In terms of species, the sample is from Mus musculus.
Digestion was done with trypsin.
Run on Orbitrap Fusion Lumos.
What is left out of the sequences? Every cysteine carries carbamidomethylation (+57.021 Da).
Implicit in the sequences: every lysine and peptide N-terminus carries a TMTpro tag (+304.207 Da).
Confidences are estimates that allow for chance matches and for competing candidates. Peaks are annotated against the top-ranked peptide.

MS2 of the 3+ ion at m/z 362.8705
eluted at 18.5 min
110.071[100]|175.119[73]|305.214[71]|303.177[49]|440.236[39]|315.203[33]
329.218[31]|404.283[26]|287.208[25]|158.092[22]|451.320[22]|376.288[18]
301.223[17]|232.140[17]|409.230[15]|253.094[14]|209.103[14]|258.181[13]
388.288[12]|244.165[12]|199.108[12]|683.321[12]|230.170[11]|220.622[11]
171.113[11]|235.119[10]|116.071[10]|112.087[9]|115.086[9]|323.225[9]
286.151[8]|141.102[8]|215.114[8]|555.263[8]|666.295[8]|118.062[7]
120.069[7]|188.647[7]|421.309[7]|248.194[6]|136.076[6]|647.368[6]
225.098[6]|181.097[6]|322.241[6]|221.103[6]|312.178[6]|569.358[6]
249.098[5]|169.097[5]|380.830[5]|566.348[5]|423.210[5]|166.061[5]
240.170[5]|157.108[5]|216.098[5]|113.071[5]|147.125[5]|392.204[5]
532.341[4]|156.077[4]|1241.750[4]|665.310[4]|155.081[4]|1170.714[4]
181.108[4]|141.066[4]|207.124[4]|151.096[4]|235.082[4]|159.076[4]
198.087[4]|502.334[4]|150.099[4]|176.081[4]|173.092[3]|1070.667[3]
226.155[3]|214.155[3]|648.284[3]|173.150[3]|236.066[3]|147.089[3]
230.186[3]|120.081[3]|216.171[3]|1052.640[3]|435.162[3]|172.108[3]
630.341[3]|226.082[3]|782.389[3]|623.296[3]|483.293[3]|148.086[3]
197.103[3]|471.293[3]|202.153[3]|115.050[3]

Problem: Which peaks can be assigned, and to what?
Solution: y1 = 175.119, y2 = 232.140, y3 = 303.177, y4 = 440.236, y4 2+ = 220.622, y5 = 555.263, y6 = 683.321, b1 = 404.283, b2 = 532.341, b3 = 647.368, y1-H2O = 157.108, y1-NH3 = 158.092, y2-NH3 = 215.114, y3-NH3 = 286.151, y4-NH3 = 423.210, y6-H2O = 665.310, y6-NH3 = 666.295, b3-NH3 = 630.341, a1 = 376.288, internal-HA-CO = 181.108, internal-HA = 209.103, internal-DH-CO = 225.098, internal-DH = 253.094, imm. H = 110.071, imm. R-NH3 = 112.087, cleaved tag = 305.214

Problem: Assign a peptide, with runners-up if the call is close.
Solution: VQDHAGR
Conf.: 0.99

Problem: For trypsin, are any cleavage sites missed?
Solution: It has none.

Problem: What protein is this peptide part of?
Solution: Beta/gamma crystallin domain-containing protein 3 (Crybg3, Q80W49), residues 302 to 308.

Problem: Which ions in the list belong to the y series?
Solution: y1, y2, y3, y4, y5 and y6.

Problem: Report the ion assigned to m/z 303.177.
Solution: mz=303.177; ion=y3; description=the last 3 residues (AGR), charge 1+